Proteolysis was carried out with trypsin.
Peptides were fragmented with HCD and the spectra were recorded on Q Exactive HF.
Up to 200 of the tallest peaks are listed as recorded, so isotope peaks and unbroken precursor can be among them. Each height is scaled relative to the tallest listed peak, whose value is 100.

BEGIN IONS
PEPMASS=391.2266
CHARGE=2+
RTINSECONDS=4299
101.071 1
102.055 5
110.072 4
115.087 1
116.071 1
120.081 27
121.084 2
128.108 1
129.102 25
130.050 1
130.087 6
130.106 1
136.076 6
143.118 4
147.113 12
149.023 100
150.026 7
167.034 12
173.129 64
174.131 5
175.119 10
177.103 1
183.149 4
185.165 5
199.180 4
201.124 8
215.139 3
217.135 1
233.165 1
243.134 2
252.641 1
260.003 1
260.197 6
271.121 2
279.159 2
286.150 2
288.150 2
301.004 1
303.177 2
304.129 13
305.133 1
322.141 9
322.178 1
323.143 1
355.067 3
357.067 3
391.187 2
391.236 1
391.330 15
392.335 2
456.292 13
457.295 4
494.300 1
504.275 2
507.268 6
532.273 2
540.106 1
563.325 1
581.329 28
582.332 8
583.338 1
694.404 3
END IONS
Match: SLSSFIK, probability 90%
Modifications: none; Calculated mass: 780.4382 Da; Precursor error: +0.6 ppm; Intensity explained: 48%; Backbone bonds with an ion: 5 of 6; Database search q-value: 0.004; Order not shown by the fragments: S4-F5
Labelled peaks:
  147.113 y1
  260.197 y2
  494.300 y4
  581.329 y5
  694.404 y6
  201.124 b2
  288.150 b3
  129.102 y1-H2O
  130.087 y1-NH3
  563.325 y5-H2O
  173.129 a2
  304.129 int(SSF-H2O)
  322.141 int(SSF)
  120.081 immonium F
  121.084 immonium F M+1
  130.106 y1-H2O M+1
  174.131 a2 M+1
  305.133 int(SSF-H2O) M+1
  323.143 int(SSF) M+1
  582.332 y5 M+1
  583.338 y5 M+2